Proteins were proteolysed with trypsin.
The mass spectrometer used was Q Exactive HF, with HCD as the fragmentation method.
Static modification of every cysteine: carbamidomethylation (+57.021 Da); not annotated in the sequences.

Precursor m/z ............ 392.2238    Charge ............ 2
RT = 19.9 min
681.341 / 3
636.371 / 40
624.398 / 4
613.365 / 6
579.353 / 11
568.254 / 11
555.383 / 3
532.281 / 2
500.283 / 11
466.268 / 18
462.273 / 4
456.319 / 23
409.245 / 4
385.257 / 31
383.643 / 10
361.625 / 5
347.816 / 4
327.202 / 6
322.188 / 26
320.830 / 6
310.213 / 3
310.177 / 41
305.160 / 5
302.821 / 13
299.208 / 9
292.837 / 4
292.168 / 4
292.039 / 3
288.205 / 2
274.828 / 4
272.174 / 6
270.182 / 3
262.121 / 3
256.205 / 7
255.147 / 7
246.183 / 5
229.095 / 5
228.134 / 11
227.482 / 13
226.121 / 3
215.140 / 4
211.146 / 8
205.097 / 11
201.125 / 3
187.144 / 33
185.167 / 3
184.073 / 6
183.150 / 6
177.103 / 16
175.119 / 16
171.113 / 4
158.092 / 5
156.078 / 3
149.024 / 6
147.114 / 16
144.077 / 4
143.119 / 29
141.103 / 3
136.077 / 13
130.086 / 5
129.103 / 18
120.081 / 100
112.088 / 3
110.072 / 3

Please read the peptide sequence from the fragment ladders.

The neutral mass is 782.433 Da for the 2+ precursor at m/z 392.2238.

The y series goes from the C-terminus, and its starting value is water plus a proton (19.018):
y1 147.114: +128.096 = K
y2 310.177: +163.063 = Y
y3 409.245: +99.068 = V
y4 466.268: +57.023 = G
y5 579.353: +113.085 = L/I
y6 636.371: +57.018 = G
Beyond the last y ion, up to the whole peptide (MH+): 147.07 = F

The peptide assignment is FGLGVYK, for which the calculated mass is 782.433 Da. Note that the steps do not separate L from I.

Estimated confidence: 99%
Ion assignments:
| m/z | ion |
|---|---|
| 120.081 | imm F |
| 310.177 | y2 |
| 636.371 | y6 |
| 466.268 | y4 |
| 129.103 | y1-18 |
| 177.103 | a2 |
| 147.114 | y1 |
| 136.077 | imm Y |
| 205.097 | b2 |
| 228.134 | int. GLG |
| 579.353 | y5 |
| 327.202 | int. GLGV |
| 130.086 | y1-17 |
| 409.245 | y3 |
| 292.168 | y2-18 |
| 270.182 | int. LGV |